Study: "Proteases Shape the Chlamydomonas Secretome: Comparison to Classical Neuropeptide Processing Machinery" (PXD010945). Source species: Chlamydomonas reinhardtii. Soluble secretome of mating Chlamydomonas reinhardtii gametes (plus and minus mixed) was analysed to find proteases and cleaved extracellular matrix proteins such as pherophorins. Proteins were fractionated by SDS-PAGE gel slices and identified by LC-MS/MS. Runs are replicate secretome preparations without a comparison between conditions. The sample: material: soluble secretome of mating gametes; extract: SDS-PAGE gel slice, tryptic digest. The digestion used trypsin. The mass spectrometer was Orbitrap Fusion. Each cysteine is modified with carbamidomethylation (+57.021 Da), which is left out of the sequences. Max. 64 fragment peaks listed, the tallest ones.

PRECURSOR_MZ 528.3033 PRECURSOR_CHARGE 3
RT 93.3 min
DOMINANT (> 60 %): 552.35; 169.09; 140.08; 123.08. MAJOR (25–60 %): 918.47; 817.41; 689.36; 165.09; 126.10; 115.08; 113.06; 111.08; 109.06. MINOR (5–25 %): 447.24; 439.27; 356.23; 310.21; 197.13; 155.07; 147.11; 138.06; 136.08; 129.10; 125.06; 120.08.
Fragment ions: y1 = 147.11 | y3 = 447.24 | y5 = 689.36 | y7 = 817.41 | y8 = 918.47 | b4 = 439.27 | b5 = 552.35 | y1-18 = 129.10 | PVI internal = 310.21
Ranked matches:
1. NKPVIITGALENWK [99%]
Modified residues: none
Elemental formula: C73H119N19O20
Calculated monoisotopic mass: 1581.8879 Da
From protein: JmjC domain-containing protein (CHLRE_03g175750v5, A0A2K3DXE4)
Organism: Chlamydomonas reinhardtii
Measured neutral mass: 1581.888 Da
Order not fixed by the main ion series: N1-V4, G8-A9, L10-E11, N12-W13